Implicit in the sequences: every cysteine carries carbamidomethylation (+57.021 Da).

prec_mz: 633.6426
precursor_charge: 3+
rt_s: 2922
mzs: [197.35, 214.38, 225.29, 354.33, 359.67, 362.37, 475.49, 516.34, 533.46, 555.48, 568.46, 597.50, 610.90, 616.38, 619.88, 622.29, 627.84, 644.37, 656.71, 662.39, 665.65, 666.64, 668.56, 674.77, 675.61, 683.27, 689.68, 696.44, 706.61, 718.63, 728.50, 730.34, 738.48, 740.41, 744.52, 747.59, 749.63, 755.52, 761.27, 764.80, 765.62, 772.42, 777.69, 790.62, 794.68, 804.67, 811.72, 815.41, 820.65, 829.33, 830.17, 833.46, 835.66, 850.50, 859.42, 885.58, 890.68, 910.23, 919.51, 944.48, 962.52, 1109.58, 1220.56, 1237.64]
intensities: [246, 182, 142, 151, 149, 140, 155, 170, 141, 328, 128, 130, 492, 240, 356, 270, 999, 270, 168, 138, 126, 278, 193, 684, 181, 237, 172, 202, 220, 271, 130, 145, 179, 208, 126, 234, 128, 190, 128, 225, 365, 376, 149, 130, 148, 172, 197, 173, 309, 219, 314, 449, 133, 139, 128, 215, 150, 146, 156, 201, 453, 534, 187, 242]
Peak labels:
y3: 362.37
y7: 833.46
y8: 962.52
y9: 1109.58
y9(2+): 555.48
y10: 1237.64
y11(2+): 683.27
y12(2+): 764.80
y13(2+): 829.33
b5: 662.39
y7-H2O: 815.41
y8-H2O: 944.48
y10-NH3: 1220.56
b4-H2O: 516.34
b5-H2O: 644.37
b6-H2O: 772.42
precursor-H2O(3+): 627.84
Proposed sequence: QLEYQQFEDDKLSQK
Confidence: confident, 99%
Alternatives: nothing close
Modified residues: none
Chemical formula: C83H127N21O30
Theoretical neutral mass: 1897.9058 Da
Mass error: +0.1 ppm
Matched intensity: 36%
Bonds covered: 8 of 14
Protein: Band 4.1-like protein 3 isoform X1 (EPB41L3, A0A6J0TT08)
Residues: 80-94
Protein's organism: Pogona vitticeps
Measured neutral mass: 1897.906 Da

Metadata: The biological source of the sample is Pogona vitticeps. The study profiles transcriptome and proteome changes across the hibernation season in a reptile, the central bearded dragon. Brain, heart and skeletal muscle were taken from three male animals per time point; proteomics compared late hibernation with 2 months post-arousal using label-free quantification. The proteins were cleaved with trypsin. Analysis was carried out on Orbitrap Fusion Lumos. Fragments were measured at unit resolution, so match them within 0.5 m/z.